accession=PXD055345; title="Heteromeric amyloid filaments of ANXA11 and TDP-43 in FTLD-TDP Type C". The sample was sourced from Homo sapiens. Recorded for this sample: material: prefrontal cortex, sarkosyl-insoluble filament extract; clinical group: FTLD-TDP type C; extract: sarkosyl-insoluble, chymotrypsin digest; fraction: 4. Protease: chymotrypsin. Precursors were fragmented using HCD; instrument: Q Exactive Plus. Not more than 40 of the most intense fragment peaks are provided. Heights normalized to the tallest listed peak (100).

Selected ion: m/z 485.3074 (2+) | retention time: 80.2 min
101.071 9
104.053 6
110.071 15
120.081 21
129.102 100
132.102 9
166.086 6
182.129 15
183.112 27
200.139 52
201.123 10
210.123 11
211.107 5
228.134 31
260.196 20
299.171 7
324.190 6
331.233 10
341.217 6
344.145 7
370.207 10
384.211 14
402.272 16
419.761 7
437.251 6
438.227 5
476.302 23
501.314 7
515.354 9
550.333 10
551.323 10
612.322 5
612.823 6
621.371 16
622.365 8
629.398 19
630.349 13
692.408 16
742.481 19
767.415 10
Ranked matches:
- QVINLAAKL, 0.99
Modified residues: none | Molecular formula: C44H80N12O12 | Calculated monoisotopic mass: 968.6019 Da | Backbone bonds with an ion: 7 of 8 | Source protein: AP-3 complex subunit beta-2 (AP3B2, Q13367) | Residues: 540-548 | Precursor neutral mass: 968.600 Da
Marked peaks: {"a2": 200.139, "b2": 228.134, "parent-H2O++": 476.302, "y2": 260.196, "y6": 629.398, "y7": 742.481, "y4": 402.272, "b6-H2O": 621.371, "b7-H2O": 692.408, "b2-H2O": 210.123, "internal-NLAA": 370.207, "b5-H2O": 550.333, "y3": 331.233, "b5-NH3": 551.323, "y5": 515.354, "y1": 132.102, "a1": 101.071, "b8++": 419.761, "internal-NLA": 299.171, "b3": 341.217, "b3-NH3": 324.190, "b4-H2O": 437.251, "b2-NH3": 211.107}